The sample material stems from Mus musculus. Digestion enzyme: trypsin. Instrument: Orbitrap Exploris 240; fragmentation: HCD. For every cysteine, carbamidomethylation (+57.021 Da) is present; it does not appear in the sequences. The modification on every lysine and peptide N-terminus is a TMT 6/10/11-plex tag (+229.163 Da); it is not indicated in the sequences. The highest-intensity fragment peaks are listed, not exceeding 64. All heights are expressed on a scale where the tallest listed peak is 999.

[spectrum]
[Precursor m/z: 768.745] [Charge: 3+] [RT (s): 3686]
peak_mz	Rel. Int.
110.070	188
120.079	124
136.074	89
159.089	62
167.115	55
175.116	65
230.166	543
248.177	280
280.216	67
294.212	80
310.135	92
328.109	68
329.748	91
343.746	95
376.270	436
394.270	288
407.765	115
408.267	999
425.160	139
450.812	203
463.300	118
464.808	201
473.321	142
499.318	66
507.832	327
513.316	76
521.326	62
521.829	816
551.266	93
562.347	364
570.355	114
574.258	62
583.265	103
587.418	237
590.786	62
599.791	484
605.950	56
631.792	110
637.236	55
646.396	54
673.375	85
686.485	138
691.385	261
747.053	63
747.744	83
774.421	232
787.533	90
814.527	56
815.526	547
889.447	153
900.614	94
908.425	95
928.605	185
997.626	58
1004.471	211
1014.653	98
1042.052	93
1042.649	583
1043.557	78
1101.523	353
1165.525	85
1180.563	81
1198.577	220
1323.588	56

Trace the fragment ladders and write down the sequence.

The precursor appears at m/z 768.745 with charge 3+; its neutral mass is 2303.213 Da.

y series from the C-terminal end, starting value H2O + H+ (19.018):
y1 376.270: +357.252 = K(+229.16)
y2 562.347: +186.077 = W
y3 691.385: +129.038 = E
y? 1165.525: +474.140 = unidentified residues
How far from the last y ion to MH+? 1138.70 = unidentified residues

From a start of one proton (1.007), the b ions read from the N-terminal end:
b1 587.418: +586.411 = K(+229.16) with the terminal +229.16
b2 686.485: +99.067 = V
b3 815.526: +129.041 = E
b4 928.605: +113.079 = L/I
b5 1042.649: +114.044 = N

Given the precursor mass, the b ion at 1042.649 and the y ion at 1165.525 break bonds that are 97.05 apart: P

Partial sequence: KVELNP{474.140}EWK. Read L as L or I.

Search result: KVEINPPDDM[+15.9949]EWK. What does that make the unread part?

PDDM[+15.9949] accounts for the 474.140 gap (calc. 474.142).
Calculated mass 2303.244 Da; observed 2303.213 Da.

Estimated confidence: 99%
Ions assigned: 408.27 is b3++, 521.83 is b5++, 1042.65 is b5, 815.53 is b3, 230.17 is whole tag, 599.79 is y8-CH4SO++, 376.27 is y1, 562.35 is y2, 1101.52 is y7-CH4SO, 691.39 is y3, 587.42 is b1, 774.42 is y4-CH4SO, 1198.58 is y8-CH4SO, 1004.47 is y6-CH4SO, 464.81 is b4++, 928.61 is b4, 889.45 is y5-CH4SO, 425.16 is PPDD internal, 686.49 is b2, 570.36 is b6++, 631.79 is y8++, 583.27 is y7++, 1014.65 is a5, 343.75 is b2++, 900.61 is a4, 551.27 is y7-CH4SO++, 310.14 is PPD internal, 787.53 is a3, 1165.53 is y7, 673.38 is y3-H2O, 294.21 is b1++, 513.32 is b5-NH3++, 328.11 is PDD internal, 159.09 is immonium W, 574.26 is y7-H2O++